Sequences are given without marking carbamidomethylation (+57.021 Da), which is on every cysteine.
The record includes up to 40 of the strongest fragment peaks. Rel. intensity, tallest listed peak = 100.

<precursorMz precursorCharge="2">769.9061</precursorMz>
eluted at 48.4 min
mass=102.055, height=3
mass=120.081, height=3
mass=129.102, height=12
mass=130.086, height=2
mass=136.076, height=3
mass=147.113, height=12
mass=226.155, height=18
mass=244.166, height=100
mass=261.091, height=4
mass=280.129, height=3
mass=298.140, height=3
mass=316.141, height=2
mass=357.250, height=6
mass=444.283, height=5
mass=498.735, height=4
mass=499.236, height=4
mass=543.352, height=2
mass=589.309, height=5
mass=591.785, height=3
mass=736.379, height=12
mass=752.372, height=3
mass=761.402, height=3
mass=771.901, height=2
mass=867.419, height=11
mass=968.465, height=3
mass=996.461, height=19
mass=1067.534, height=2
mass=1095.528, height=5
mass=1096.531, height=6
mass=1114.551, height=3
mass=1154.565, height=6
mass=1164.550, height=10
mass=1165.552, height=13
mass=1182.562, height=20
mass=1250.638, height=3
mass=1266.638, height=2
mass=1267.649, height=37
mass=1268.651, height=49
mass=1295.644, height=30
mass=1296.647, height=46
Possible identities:
- [+42.0106]-RYNLFMEVSLPK | 0.30
- other | 0.70
Observed mass: 1537.798 Da
Peak identities: Imm-E at 102.06 | Imm-F at 120.08 | y1-H2O at 129.10 | y1-NH3 at 130.09 | Imm-Y at 136.08 | y1 at 147.11 | y2-H2O at 226.16 | y2 at 244.17 | internal ME at 261.09 | y3 at 357.25 | y4 at 444.28 | b7²⁺ at 498.74 | b7²⁺ M+1 at 499.24 | y5 at 543.35 | b4 at 589.31 | b9²⁺ at 591.79 | b5 at 736.38 | b6 at 867.42 | a7 at 968.47 | b7 at 996.46 | a8 at 1067.53 | b8 at 1095.53 | b8 M+1 at 1096.53 | a9 at 1154.57 | b9-H2O at 1164.55 | b9-H2O M+1 at 1165.55 | b9 at 1182.56 | a10 at 1267.65 | a10 M+1 at 1268.65 | b10 at 1295.64 | b10 M+1 at 1296.65

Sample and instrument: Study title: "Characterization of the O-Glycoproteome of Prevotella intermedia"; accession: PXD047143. The sample was sourced from Prevotella intermedia ATCC 25611 = DSM 20706. Conditions of this sample: strain: ATCC 25611. Digestion protease: trypsin. The mass spectrometer was Orbitrap Fusion Lumos.